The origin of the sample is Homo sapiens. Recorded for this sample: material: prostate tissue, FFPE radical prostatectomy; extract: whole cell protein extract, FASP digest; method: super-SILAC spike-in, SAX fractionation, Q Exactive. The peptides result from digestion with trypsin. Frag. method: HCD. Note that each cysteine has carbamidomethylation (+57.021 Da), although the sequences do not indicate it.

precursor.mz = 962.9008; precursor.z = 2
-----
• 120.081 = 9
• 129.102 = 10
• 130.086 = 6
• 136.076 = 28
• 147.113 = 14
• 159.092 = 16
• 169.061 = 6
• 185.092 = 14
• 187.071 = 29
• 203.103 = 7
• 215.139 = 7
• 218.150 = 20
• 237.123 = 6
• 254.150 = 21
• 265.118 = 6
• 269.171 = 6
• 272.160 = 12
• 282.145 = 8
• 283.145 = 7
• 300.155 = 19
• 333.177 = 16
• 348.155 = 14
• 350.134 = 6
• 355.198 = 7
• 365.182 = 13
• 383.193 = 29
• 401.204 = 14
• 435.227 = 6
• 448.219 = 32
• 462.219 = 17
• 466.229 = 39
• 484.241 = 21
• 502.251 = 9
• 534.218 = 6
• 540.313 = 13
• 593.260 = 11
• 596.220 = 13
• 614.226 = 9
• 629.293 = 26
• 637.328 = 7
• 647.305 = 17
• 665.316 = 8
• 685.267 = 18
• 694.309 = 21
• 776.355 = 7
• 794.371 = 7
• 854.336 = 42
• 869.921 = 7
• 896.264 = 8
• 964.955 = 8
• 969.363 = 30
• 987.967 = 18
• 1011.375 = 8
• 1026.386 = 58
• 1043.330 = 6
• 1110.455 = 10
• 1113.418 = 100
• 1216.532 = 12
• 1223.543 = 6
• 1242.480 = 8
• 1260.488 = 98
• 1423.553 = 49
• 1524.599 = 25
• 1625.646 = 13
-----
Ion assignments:
y1: 147.113
y2: 218.150
y3: 333.177
y4: 462.219
y5: 593.260
y6: 694.309
y7: 854.336
y8: 969.363
y9: 1026.386
y10: 1113.418
y11: 1260.488
y12: 1423.553
y13: 1524.599
y14: 1625.646
b2: 187.071
b3: 300.155
b4: 401.204
b5: 502.251
b6: 665.316
y1-H2O: 129.102
y1-NH3: 130.086
y11-H2O: 1242.480
b2-H2O: 169.061
b3-H2O: 282.145
b4-H2O: 383.193
b5-H2O: 484.241
b6-H2O: 647.305
b7-H2O: 794.371
a3: 272.160
int(TT-H2O): 185.092
int(TT): 203.103
int(IT): 215.139
int(TY-CO): 237.123
int(TY): 265.118
imm. F: 120.081
imm. Y: 136.076
Best match: EGITTYFSGN[Deamidated]CTMEDAK (0.99)
Mods: deamidation on N10
Chemical formula: C80H121N19O32S2
Calculated mass: 1923.7866 Da
Source protein: Dipeptidyl peptidase 3 (DPP3, Q9NY33)
Organism: Homo sapiens
Precursor neutral mass: 1923.787 Da